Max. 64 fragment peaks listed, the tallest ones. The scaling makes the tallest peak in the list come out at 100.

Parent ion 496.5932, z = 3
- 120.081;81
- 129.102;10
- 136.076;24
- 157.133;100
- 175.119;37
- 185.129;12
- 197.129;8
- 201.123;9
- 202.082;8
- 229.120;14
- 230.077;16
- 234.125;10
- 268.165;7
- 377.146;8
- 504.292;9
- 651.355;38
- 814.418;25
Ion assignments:
mz,ion
120.081,imm F
136.076,imm Y
157.133,a2
175.119,y1
185.129,b2
201.123,int. LD-CO
202.082,int. NS
229.120,int. LD
230.077,int. DN
377.146,int. DNF
504.292,y4
651.355,y5
814.418,y6
Ranking:
  ALLDNFYFNSKR (0.90)
Calculated monoisotopic mass: 1486.7569 Da; Precursor mass error: +0.6 ppm; Explained intensity: 92%; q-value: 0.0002; Measured neutral mass: 1486.758 Da; Residues whose order the peaks leave open: A1-L2, L3-F6, N9-K11

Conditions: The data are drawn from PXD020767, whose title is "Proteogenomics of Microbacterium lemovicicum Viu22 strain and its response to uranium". Sample source (organism): Microbacterium sp. LEw-1055. Experimental condition: strain: Viu22. The enzyme used for digestion was trypsin. The instrument in this experiment was Q Exactive HF.